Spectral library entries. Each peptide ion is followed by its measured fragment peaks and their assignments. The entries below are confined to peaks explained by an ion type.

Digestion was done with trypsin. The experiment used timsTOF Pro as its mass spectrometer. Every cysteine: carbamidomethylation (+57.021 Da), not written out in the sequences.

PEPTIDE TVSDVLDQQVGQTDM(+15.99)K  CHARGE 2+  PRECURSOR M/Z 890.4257
	(294.146,106) <y2>
	(385.175,141) <b4-H2O>
	(403.181,255) <b4>
	(409.174,186) <y3>
	(446.222,111) <y4-CH4SO>
	(484.237,323) <b5-H2O>
	(502.248,483) <b5>
	(510.217,525) <y4>
	(587.338,94) <a6>
	(597.322,263) <b6-H2O>
	(615.332,191) <b6>
	(620.270,131) <y5-H2O>
	(621.249,110) <y5-NH3>
	(631.305,219) <y6-CH4SO>
	(695.303,1000) <y6>
	(730.365,258) <b7>
	(794.373,526) <y7>
	(922.428,210) <y8>
	(968.461,168) <b9-H2O>
	(986.475,151) <b9>
	(1033.463,167) <y9-NH3>
	(1050.481,126) <y9>
	(1068.533,170) <b10-NH3>
	(1165.514,497) <y10>
	(1278.596,481) <y11>
Probability: 99%